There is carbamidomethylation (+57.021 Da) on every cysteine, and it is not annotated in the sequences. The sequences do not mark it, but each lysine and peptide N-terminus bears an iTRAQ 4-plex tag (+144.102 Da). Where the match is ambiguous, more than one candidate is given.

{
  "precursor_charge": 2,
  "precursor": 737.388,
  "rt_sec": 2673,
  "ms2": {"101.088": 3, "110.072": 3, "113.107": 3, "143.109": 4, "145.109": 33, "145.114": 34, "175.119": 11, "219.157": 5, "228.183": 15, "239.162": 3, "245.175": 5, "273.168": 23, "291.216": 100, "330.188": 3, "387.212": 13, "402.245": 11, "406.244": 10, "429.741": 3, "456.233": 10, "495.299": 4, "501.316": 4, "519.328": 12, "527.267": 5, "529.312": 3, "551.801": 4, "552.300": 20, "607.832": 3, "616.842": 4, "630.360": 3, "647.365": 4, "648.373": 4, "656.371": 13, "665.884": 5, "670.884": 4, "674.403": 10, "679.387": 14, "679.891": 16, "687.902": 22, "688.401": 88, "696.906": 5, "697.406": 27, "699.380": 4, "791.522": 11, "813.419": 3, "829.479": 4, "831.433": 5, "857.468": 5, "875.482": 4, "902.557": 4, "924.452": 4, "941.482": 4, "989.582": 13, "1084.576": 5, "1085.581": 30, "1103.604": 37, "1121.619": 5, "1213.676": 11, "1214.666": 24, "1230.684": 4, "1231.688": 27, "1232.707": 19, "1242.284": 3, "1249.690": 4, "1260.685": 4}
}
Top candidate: QNS(ph)EKLDK
Confidence in the match: near certain, 99%
Mods: phosphorylation on S3; Share of listed intensity explained: 47%; Protein match: Dedicator of cytokinesis protein 7 (Dock7, Q8R1A4); Measured neutral mass: 1472.761 Da
Peak annotations: 145.109 = cleaved tag, 245.175 = a1, 273.168 = b1, 291.216 = y1, 387.212 = b2, 402.245 = int EK, 406.244 = y2, 456.233 = b3-H3PO4, 495.299 = y6-H3PO4 2+, 501.316 = y3-H2O, 519.328 = y3, 630.360 = int EKLD, 688.401 = precursor-H3PO4 2+, 791.522 = y4, 857.468 = b5-H3PO4, 902.557 = y5-H2O, 989.582 = y6-H3PO4, 1085.581 = b7-H3PO4

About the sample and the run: This sample is of Mus musculus origin. Conditions of this sample: material: primary astrocytes; extract: singly phosphorylated peptides; fraction: 2. Proteolysis: trypsin. The peptides were measured on Q Exactive.